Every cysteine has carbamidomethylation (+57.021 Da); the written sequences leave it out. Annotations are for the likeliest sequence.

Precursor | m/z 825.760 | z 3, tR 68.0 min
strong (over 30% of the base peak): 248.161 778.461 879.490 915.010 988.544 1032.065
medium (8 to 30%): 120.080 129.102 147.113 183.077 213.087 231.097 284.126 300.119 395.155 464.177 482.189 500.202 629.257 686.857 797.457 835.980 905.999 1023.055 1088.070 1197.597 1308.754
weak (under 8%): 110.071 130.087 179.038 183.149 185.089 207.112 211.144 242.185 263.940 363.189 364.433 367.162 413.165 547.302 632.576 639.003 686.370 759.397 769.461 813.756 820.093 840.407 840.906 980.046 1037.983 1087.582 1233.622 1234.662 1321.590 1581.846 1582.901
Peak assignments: 120.080 Imm-F, 129.102 y1-H2O, 130.087 y1-NH3, 147.113 y1, 183.077 b2, 183.149 PI-CO internal, 211.144 PI internal, 213.087 DP internal, 231.097 TE internal, 248.161 y2, 284.126 b3, 300.119 SDP internal, 363.189 y3, 395.155 b4-H2O, 413.165 b4, 482.189 b5-H2O, 500.202 b5, 547.302 y5, 629.257 b6-H2O, 769.461 y14-H2O++, 778.461 y14++, 820.093 precursor-NH3+++, 835.980 y15++, 879.490 y16++, 905.999 y17-H2O++, 915.010 y17++, 980.046 y18-NH3++, 988.544 y18++, 1023.055 y19-H2O++, 1032.065 y19++, 1087.582 y20-H2O++, 1088.070 y20-NH3++
Leading candidate: (pyro)-EATESFASDPILYRPVAVALDTK
Chance of being right: 55%
Observed mass: 2474.258 Da

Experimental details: Species listed for the study: Homo sapiens and Mus musculus. Conditions of this sample: strain: C57BL/6; material: cerebellum; genotype: wild type; extract: whole tissue lysate (8 M urea); method: Orbitrap Exploris 480. The peptides come from proteins digested with trypsin. For these spectra the fragmentation method was HCD.